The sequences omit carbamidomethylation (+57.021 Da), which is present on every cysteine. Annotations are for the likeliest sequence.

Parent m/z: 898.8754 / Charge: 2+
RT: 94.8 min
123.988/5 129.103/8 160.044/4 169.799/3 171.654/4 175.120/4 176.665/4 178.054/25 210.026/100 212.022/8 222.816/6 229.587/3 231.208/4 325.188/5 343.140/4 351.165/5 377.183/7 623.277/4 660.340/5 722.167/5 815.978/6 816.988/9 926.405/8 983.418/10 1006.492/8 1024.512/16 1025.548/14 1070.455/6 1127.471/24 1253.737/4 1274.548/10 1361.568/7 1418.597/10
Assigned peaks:
- 175.12: y1 +R
- 377.18: y3 +SD
- 926.41: y10
- 983.42: y11 +G
- 1070.46: y12 +S
- 1127.47: y13 +G
- 1274.55: y14 +F
- 1361.57: y15 +S
- 1418.60: y16 +G
Candidates, best first: {"SSGFGSFGSGGSSGGFGSDR": "fairly confident, 90%"}
Calculated mass: 1795.7398 Da | Bond coverage: 9 of 19 | Neutral mass: 1795.736 Da

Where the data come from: The specimen is from Arabidopsis thaliana. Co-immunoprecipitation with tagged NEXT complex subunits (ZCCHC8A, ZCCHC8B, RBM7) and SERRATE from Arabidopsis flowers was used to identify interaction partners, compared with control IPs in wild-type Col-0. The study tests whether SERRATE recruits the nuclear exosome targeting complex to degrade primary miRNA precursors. The digestion used trypsin. Acquisition was done on Q Exactive.